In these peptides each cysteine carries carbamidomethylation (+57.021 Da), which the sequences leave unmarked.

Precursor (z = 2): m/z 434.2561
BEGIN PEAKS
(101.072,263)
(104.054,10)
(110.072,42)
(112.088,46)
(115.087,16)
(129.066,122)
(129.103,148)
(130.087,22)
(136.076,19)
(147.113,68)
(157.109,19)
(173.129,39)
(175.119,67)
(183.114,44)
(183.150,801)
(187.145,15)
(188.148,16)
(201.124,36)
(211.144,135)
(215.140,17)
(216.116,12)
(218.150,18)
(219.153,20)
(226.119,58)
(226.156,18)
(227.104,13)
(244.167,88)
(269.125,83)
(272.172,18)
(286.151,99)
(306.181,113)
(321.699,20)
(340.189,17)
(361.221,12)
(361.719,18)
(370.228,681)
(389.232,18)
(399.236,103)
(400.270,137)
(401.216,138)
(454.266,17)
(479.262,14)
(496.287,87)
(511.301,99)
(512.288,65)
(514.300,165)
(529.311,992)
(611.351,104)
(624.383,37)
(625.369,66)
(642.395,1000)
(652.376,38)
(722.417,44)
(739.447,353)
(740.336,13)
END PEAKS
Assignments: 147.113 [y1 +K], 244.167 [y2 +P], 400.270 [y3 +R], 529.311 [y4 +E], 642.395 [y5 +I], 321.699 [y5^2], 739.447 [y6 +P], 370.228 [y6^2], 226.119 [b2 +QP], 129.103 [y1-18], 130.087 [y1-17], 226.156 [y2-18], 511.301 [y4-18], 512.288 [y4-17], 624.383 [y5-18], 625.369 [y5-17], 722.417 [y6-17], 361.221 [y6-18^2], 101.072 [a1], 183.150 [PI-28 internal], 211.144 [PI internal], 286.151 [ER internal], 340.189 [PIE internal], 399.236 [IER internal], 496.287 [PIER internal], 112.088 [imm. R-17]
Peptide: QPIERPK
Probability: 0.99
Calculated mass: 866.4974 Da
Error: +0.3 ppm
Bonds covered: 6 of 6
From protein: Centrosomin N-terminal motif 1 domain-containing protein (NCU08700, V5INI5)
Organism: Neurospora crassa
Observed mass: 866.498 Da
Order not shown by the fragments: none

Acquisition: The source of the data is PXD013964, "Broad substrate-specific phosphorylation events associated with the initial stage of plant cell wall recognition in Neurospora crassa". In terms of species, the sample is from Neurospora crassa. The sample: strain: FGSC 2489; genotype: wild type; medium: Vogel's salts, pre-grown on 2% sucrose; treatment: cellobiose; dose: 0.5%; time: 2 minute. The proteins underwent trypsin digestion. Spectra from Q Exactive.